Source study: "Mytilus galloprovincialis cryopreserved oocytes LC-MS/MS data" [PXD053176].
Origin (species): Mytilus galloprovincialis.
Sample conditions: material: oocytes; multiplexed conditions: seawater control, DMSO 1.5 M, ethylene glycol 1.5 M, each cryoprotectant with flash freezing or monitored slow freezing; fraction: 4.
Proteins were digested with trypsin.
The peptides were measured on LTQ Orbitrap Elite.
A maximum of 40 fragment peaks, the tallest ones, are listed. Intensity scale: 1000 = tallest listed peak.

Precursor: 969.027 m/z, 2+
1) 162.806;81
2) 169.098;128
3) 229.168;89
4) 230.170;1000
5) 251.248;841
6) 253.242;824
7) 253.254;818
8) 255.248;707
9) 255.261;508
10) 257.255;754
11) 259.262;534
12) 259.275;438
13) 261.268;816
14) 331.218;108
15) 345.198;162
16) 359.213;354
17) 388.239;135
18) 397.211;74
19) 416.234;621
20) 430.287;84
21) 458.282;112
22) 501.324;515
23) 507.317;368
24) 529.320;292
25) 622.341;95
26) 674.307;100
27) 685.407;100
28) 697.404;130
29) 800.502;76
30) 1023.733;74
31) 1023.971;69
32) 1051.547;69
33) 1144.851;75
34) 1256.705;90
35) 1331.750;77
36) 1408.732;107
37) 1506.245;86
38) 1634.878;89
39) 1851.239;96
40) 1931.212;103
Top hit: [+229.1629]-EGIPALDNYLDK[+229.1629]M [99%]
Elemental formula: C81[13C]8H143N17[15N]2O26S
Monoisotopic mass: 1936.0381 Da
Share of listed intensity explained: 32%
Cleavages seen: 6 of 12
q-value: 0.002
Source protein: Elongation factor 2 (MGAL_10B026869, A0A8B6EYD8)
Protein positions: 830-842
Species: Mytilus galloprovincialis
Residues the ladder does not order: P4-A5, L6-L10, K12-M13
Fragment assignments: 230.170 (cleaved tag); 331.218 (a1); 359.213 (b1); 388.239 (a2); 397.211 (internal-PALD); 416.234 (b2); 501.324 (a3); 507.317 (y2); 529.320 (b3); 622.341 (y3); 697.404 (b5); 1408.732 (y10)